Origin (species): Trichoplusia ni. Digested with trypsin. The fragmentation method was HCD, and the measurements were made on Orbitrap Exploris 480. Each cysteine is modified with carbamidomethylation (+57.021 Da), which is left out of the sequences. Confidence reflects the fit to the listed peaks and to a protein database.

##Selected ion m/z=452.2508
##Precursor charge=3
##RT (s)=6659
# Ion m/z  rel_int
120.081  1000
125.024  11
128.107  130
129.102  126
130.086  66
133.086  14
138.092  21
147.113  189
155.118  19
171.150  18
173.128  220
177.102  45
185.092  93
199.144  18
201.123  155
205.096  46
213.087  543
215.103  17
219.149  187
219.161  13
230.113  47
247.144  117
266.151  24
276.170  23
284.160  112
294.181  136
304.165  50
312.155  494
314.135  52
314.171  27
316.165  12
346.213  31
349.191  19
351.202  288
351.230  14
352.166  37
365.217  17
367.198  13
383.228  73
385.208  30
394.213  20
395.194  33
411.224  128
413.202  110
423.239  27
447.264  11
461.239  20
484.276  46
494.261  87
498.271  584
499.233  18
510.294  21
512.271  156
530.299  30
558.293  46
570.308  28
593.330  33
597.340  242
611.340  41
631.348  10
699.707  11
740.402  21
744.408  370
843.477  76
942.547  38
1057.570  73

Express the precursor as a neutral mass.
It is 1353.731 Da, since (m/z − 1.00728) × 3 gives that value.

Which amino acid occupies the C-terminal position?
Lysine, written K.

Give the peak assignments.
120.081 Imm-F
129.102 y1-H2O
130.086 y1-NH3
147.113 y1
171.150 internal VV-CO
173.128 a2
177.102 internal FG-CO
185.092 internal PD-CO
199.144 internal VV
201.123 b2
205.096 internal FG
213.087 internal PD
215.103 internal DV
219.149 internal VF-CO
247.144 internal VF
276.170 y2-H2O
294.181 y2
304.165 internal VFG
312.155 internal PDV
314.135 internal TPD
314.171 internal DVV
346.213 internal VVF
351.202 y3
352.166 internal FGF
385.208 a4
394.213 internal FVF
395.194 b4-H2O
411.224 internal PDVV
413.202 b4
461.239 internal DVVF
484.276 a5
494.261 b5-H2O
498.271 y4
512.271 b5
558.293 internal PDVVF
593.330 b6-H2O
597.340 y5
611.340 b6
740.402 b7-H2O
744.408 y6
843.477 y7
942.547 y8
1057.570 y9

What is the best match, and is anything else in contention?
VTPDVVFVFGFK
Estimated confidence: secure, 99%

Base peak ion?
Peak m/z 120.081 -> Imm-F: the immonium ion of phenylalanine.

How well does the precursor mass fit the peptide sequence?
-2.0 ppm, based on a calculated m/z of 452.2517.

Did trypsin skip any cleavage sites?
No.